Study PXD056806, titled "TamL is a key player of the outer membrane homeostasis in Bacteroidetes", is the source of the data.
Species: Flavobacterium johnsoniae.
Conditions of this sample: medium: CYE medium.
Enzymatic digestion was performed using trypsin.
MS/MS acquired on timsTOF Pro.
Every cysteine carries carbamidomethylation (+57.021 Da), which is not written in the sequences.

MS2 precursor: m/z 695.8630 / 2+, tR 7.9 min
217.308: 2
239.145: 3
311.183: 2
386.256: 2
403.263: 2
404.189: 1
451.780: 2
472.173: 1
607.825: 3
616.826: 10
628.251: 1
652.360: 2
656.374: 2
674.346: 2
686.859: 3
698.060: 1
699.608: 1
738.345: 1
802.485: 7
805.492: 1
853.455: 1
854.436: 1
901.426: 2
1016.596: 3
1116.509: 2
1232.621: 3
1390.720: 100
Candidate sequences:
1. SADTDVGKVDQKK - good, 90%
Modified residues: none; Formula: C57H99N17O23; Matched intensity: 80%; Taxon: Flavobacterium johnsoniae; Order taken from the database: S1-A2, D3-V6, G7-D10
Ion assignments: y3 (403.263), b5-18 (472.173), y11-18^2 (607.825), y11^2 (616.826), b7-18 (628.251), p-18^2 (686.859), y7 (802.485), b11 (1116.509), p (1390.720)